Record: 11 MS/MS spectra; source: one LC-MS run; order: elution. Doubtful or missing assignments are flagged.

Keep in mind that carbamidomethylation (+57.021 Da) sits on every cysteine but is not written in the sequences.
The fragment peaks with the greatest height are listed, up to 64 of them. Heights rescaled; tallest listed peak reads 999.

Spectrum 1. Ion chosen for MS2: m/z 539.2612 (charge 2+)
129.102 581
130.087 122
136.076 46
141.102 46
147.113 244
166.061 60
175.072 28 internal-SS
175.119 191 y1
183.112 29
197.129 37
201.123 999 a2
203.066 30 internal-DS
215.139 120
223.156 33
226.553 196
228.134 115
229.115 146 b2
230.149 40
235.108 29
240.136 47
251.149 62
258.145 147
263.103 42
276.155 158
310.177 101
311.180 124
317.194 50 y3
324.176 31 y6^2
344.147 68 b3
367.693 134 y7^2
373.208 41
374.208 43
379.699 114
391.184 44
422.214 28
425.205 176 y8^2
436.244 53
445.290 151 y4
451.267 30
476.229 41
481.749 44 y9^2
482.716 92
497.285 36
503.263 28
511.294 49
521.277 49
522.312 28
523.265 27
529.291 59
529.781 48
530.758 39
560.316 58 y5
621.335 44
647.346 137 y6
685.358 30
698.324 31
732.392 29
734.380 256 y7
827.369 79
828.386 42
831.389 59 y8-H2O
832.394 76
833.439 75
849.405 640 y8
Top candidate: DIDSSDKAAR
Posterior probability: 99%
Formula: C42H72N14O19
Calculated monoisotopic mass: 1076.5098 Da
Share of listed intensity explained: 47%
Specificity: one end was not made by the enzyme
Residues the ladder does not order: none

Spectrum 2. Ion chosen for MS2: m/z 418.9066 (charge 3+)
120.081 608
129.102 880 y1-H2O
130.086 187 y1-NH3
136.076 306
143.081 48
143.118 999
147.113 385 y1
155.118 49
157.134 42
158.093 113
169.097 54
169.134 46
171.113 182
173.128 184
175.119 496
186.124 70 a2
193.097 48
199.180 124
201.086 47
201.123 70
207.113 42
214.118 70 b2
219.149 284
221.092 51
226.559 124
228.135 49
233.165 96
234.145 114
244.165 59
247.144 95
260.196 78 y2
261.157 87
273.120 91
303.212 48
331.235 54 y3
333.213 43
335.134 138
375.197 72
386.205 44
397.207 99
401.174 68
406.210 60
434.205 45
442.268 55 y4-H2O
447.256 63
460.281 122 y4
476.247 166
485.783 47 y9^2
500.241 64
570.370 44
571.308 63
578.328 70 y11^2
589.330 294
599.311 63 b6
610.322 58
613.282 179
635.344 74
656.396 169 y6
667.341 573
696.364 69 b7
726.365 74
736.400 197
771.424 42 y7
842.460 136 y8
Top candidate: VNAKADPVEAIK
Posterior probability: 99%
Formula: C55H95N15O18
Calculated monoisotopic mass: 1253.6980 Da
Share of listed intensity explained: 26%
Specificity: one end was not made by the enzyme
Residues the ladder does not order: none

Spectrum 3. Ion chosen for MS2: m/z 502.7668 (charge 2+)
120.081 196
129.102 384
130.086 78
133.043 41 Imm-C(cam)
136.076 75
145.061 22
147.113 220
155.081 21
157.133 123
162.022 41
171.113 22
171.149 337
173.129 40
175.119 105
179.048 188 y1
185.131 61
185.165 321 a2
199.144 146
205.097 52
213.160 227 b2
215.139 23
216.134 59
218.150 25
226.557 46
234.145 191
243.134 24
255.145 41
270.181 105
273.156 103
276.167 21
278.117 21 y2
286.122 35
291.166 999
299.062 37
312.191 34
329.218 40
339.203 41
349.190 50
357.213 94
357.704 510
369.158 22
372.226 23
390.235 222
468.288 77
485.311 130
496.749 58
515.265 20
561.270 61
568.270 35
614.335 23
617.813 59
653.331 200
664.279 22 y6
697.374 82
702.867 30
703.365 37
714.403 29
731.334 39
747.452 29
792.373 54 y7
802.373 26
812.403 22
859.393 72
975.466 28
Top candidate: LVKPGMTVC
Posterior probability: 50%
Lower-ranked matches: none of these (50%)

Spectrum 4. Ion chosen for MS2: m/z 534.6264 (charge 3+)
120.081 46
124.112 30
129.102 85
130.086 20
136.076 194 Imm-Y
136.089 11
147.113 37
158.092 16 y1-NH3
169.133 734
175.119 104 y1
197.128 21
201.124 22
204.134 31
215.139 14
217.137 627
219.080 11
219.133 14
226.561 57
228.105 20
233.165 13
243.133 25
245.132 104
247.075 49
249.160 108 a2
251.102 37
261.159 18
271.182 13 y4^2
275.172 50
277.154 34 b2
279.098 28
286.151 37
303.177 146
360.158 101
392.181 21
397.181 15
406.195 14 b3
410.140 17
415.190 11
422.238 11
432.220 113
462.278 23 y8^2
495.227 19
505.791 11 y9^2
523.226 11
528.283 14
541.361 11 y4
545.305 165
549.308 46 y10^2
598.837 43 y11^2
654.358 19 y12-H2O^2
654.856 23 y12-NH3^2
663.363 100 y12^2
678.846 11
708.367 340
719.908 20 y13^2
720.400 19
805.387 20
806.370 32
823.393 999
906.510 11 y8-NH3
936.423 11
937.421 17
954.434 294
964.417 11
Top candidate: YLEVSSPGLDRPLR
Posterior probability: 90%
Formula: C71H116N20O22
Calculated monoisotopic mass: 1600.8573 Da
Share of listed intensity explained: 15%
Specificity: one end was not made by the enzyme
Residues the ladder does not order: P7-D10, R11-L13

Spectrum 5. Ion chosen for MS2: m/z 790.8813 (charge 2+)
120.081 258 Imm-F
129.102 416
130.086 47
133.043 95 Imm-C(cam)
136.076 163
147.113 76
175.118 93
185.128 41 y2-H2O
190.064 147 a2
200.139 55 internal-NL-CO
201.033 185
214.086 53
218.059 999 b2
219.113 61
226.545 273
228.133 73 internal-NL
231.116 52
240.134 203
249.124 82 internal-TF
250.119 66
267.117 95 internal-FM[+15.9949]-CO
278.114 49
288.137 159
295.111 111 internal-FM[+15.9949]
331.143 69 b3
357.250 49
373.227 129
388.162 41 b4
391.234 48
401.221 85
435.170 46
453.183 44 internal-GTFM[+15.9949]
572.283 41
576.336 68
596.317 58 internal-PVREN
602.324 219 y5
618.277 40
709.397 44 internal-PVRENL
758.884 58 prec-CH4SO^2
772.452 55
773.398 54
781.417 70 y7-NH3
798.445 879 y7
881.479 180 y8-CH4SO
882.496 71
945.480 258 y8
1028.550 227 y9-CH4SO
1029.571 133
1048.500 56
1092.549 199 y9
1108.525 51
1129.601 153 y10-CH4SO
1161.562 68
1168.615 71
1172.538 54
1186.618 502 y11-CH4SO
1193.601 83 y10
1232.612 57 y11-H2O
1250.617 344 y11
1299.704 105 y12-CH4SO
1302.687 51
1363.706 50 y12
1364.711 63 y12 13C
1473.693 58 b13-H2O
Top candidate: GCIGTFM[+15.9949]PVRENLA
Posterior probability: 99%
Formula: C67H109N19O21S2
Calculated monoisotopic mass: 1579.7487 Da
Share of listed intensity explained: 65%
Specificity: one end was not made by the enzyme
Residues the ladder does not order: G1-C2, P8-V9, R10-A14

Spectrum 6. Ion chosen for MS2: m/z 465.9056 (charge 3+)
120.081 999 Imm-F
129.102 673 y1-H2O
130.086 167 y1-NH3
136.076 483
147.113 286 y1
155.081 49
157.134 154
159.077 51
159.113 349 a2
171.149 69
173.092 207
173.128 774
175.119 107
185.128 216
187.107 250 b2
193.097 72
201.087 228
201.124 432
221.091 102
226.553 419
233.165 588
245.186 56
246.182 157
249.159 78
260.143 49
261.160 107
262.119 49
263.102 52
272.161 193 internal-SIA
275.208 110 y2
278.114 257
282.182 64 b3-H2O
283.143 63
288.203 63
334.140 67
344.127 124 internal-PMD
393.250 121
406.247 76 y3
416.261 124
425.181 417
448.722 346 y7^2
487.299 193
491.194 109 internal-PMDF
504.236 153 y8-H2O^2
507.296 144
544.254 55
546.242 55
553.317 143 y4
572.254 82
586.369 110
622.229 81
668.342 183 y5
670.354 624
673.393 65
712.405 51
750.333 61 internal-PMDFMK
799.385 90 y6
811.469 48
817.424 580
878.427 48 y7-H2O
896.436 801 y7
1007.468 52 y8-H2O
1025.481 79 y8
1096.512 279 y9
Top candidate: VSIAEPMDFMKK
Posterior probability: 99%
Formula: C62H102N14O18S2
Calculated monoisotopic mass: 1394.6938 Da
Share of listed intensity explained: 42%
Specificity: one end was not made by the enzyme
Residues the ladder does not order: V1-S2

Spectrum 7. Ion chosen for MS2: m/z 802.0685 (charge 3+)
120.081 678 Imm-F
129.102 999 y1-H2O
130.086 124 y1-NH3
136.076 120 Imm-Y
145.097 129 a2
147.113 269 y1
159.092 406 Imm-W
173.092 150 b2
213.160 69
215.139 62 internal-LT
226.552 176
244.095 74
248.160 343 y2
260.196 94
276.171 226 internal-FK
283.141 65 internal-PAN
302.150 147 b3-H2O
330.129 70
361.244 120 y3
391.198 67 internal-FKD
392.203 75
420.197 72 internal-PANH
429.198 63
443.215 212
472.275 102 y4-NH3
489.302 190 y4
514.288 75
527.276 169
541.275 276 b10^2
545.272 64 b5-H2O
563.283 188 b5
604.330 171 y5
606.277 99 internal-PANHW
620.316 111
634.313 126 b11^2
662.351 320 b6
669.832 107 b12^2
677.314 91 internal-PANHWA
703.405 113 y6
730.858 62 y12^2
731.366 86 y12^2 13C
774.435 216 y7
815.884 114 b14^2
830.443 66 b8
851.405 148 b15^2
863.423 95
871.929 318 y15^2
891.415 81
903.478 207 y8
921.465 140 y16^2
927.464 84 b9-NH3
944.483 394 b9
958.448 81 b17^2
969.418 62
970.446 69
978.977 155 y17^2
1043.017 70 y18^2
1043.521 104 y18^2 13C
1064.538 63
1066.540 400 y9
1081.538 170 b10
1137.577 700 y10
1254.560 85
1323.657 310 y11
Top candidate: ATFKDVPANHWAYEAVDQLTK
Posterior probability: 99%
Formula: C110H162N28O33
Calculated monoisotopic mass: 2403.1859 Da
Share of listed intensity explained: 85%
Specificity: one end was not made by the enzyme
Residues the ladder does not order: A1-T2, P7-A8

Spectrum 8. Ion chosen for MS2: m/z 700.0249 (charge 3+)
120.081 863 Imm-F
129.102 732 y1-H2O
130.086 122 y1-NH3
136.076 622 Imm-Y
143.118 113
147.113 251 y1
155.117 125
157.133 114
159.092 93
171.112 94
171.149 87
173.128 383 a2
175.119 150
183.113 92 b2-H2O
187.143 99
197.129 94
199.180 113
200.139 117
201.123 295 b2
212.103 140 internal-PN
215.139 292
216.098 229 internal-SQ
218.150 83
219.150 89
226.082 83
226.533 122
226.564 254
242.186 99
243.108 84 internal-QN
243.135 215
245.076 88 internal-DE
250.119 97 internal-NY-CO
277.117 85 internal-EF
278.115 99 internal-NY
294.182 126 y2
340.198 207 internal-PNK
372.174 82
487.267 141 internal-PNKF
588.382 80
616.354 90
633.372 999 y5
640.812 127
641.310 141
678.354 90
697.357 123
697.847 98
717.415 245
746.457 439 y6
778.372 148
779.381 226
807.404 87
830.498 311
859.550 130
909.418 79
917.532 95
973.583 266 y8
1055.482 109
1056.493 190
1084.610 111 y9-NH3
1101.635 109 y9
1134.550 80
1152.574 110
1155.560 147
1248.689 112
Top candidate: LSQNYDEFQNILPNKFK
Posterior probability: 99%
Formula: C96H144N24O29
Calculated monoisotopic mass: 2097.0531 Da
Share of listed intensity explained: 55%
Specificity: one end was not made by the enzyme
Residues the ladder does not order: L1-S2, Q3-F8, N10-I11, P13-K15

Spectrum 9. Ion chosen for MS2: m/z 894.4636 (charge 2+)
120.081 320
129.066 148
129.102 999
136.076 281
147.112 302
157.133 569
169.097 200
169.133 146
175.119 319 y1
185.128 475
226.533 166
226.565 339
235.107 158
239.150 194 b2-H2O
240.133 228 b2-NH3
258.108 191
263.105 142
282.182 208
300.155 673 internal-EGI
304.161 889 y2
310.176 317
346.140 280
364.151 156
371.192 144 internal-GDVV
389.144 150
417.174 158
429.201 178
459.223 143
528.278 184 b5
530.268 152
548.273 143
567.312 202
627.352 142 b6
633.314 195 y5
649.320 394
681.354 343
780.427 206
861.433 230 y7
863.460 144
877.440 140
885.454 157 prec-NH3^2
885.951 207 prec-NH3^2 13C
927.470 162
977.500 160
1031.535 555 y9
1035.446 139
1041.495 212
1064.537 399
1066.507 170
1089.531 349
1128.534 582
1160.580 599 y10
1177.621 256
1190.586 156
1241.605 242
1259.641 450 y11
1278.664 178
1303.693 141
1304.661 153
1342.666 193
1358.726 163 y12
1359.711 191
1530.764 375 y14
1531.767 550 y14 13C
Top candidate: KQGDVVEGIVETIDER isolated at M+1
Posterior probability: 99%
Formula: C75H127N21O29
Calculated monoisotopic mass: 1785.9109 Da
Share of listed intensity explained: 35%
Residues the ladder does not order: K1-Q2, G3-D4, G8-I9, V10-E11, T12-D14

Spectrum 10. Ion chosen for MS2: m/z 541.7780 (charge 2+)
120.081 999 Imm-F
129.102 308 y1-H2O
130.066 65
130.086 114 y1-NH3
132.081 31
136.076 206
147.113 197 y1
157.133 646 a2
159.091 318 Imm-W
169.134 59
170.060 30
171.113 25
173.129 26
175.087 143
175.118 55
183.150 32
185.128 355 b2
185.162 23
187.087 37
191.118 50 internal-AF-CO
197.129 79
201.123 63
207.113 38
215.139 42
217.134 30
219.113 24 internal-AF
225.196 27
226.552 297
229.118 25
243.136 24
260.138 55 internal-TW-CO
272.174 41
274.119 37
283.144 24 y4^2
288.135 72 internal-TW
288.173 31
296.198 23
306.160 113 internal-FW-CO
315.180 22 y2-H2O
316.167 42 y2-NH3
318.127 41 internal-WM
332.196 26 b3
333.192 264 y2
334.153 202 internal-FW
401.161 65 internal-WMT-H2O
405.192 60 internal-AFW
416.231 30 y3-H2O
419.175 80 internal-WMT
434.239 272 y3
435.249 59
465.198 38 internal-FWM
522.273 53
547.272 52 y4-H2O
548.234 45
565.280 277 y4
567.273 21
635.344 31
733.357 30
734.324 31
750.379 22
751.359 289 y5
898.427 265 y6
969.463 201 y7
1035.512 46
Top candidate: LAFWMTWK
Posterior probability: 99%
Formula: C55H75N11O10S
Calculated monoisotopic mass: 1081.5419 Da
Share of listed intensity explained: 75%
Specificity: one end was not made by the enzyme
Residues the ladder does not order: none

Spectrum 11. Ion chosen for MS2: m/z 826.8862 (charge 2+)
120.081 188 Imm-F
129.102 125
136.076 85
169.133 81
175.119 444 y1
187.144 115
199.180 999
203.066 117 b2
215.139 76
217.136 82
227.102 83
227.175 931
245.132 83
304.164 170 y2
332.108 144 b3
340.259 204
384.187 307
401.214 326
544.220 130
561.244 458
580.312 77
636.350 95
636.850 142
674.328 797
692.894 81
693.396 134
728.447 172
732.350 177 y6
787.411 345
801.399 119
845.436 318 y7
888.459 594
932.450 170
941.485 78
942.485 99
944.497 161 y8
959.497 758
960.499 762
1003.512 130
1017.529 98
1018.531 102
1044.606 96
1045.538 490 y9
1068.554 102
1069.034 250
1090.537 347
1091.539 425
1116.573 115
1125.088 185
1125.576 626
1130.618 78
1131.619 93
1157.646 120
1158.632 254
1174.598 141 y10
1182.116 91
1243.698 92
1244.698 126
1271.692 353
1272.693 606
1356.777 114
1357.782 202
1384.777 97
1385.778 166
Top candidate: SDEFETVLAELDER
Posterior probability: 90%
Formula: C70H109N17O29
Calculated monoisotopic mass: 1651.7577 Da
Share of listed intensity explained: 15%
Specificity: one end was not made by the enzyme
Residues the ladder does not order: S1-D2, A9-D12

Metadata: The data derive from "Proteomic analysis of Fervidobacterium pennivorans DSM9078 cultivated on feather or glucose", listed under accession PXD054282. Source organism: Fervidobacterium pennivorans DSM 9078. Sample conditions: strain: DSM 9078; genome: CP003260. Enzymatic digestion was performed using trypsin. Tandem mass spectra were obtained on Orbitrap Exploris 480.